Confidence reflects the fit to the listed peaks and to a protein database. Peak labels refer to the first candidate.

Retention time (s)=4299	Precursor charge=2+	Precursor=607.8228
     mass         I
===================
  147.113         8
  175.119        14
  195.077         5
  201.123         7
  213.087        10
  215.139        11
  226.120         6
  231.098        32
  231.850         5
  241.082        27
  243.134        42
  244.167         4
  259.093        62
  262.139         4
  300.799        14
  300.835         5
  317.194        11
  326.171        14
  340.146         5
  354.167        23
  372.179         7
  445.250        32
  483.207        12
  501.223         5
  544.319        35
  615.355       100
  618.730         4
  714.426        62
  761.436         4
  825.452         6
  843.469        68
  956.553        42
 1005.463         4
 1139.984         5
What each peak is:
175.12 → y1
317.19 → y3
445.25 → y4
544.32 → y5
615.36 → y6
714.43 → y7
843.47 → y8
956.55 → y9
259.09 → b2
372.18 → b3
501.22 → b4
825.45 → y8-H2O
241.08 → b2-H2O
354.17 → b3-H2O
483.21 → b4-H2O
231.10 → a2
215.14 → internal EI-CO
243.13 → internal EI
Hits: {"EEIEVAVQAAR": "near certain, 99%"}
Mods: none | Molecular formula: C51H87N15O19 | Theoretical neutral mass: 1213.6303 Da | Matched intensity: 85% | Neutral mass: 1213.631 Da | Order not fixed by the main ion series: none

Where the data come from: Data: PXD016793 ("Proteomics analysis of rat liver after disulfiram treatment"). Sample species: Rattus norvegicus. Experimental condition: strain: Sprague-Dawley; material: liver; treatment: none (standard diet alone); dose: 0 mg/kg body weight; medium: standard diet; time: 12 weeks. The sample was digested using trypsin. Peptides were fragmented with HCD and the spectra were recorded on Q Exactive.